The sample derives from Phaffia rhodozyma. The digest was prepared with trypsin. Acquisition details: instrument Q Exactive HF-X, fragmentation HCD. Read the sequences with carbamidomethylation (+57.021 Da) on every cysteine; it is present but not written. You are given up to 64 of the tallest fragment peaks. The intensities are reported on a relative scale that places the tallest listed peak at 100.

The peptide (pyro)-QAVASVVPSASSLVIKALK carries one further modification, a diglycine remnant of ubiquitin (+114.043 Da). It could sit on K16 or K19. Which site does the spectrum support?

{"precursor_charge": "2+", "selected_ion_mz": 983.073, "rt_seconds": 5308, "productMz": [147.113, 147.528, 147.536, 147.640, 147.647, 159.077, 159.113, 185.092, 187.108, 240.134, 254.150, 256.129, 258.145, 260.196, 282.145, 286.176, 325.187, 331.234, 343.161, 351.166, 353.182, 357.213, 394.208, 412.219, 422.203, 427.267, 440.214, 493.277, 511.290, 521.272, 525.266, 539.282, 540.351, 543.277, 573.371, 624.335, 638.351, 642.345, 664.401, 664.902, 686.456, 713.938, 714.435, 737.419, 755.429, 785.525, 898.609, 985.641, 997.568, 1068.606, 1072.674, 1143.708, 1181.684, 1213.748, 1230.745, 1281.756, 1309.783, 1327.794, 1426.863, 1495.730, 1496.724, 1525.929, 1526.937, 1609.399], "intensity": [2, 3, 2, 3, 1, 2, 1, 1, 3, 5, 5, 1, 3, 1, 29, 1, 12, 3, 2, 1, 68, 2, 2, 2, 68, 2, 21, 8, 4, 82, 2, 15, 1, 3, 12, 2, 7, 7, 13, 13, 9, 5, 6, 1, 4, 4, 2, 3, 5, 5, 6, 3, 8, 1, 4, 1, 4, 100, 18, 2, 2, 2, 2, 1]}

Modified at K16: (pyro)-QAVASVVPSASSLVIK(gg)ALK. Looking at y1 at 147.113, y2 at 260.196 and y3 at 331.234, the match is with K16, not with K19.

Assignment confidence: confident
What each peak is:
147.113  y1
159.077  internal-AS
159.113  internal-SV-CO
185.092  internal-PS
187.108  internal-SV
240.134  internal-VAS-H2O
254.150  a3
256.129  internal-PSA
258.145  internal-VAS
260.196  y2
282.145  b3
286.176  internal-SVV
325.187  a4
331.234  y3
343.161  internal-PSAS
353.182  b4
357.213  internal-VASV
412.219  a5
422.203  b5-H2O
427.267  internal-IK(gg)A
440.214  b5
511.290  a6
521.272  b6-H2O
539.282  b6
540.351  internal-IK(gg)AL
543.277  internal-PSASSL
573.371  y4
638.351  b7
664.401  y12(2+)
664.902  y12(2+) iso1
686.456  y5
713.938  y13(2+)
714.435  y13(2+) iso1
785.525  y6
898.609  y7
985.641  y8
1072.674  y9
1143.708  y10
1230.745  y11
1309.783  y12-H2O
1327.794  y12
1426.863  y13
1525.929  y14
1526.937  y14 iso1